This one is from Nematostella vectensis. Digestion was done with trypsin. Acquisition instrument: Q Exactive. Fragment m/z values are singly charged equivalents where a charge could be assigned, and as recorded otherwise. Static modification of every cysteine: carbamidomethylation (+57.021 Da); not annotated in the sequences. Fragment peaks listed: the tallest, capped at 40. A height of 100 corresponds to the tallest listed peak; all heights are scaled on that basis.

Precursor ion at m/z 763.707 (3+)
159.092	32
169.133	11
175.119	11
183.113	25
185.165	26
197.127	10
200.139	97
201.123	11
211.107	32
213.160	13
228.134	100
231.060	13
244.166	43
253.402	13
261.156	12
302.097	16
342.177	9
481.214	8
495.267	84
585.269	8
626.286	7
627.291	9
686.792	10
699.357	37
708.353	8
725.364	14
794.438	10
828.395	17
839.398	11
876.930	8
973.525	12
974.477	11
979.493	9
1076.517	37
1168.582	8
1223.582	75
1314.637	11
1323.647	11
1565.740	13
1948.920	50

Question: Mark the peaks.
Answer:
immonium W	159.092
internal PV-28	169.133
internal PV	197.127
a2	200.139
b2-17	211.107
b2	228.134
y2	261.156
b3	342.177
y4	495.267
y6	699.357
internal PVWNEV	725.364
y7	828.395
y16(2+)	974.477
y9	1076.517
y10	1223.582
b11	1314.637
y13	1565.740

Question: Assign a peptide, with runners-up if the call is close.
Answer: NLNPVWNEVFTFEGFPHNK, secure

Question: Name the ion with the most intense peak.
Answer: Ion: b2. m/z: 228.134. Corresponds to the first 2 residues (NL), charge 1+.

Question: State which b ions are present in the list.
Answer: b2, b3 and b11.

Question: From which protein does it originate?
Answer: C2 domain-containing protein (NEMVEDRAFT_v1g97106, A7RXY7), residues 62 to 80.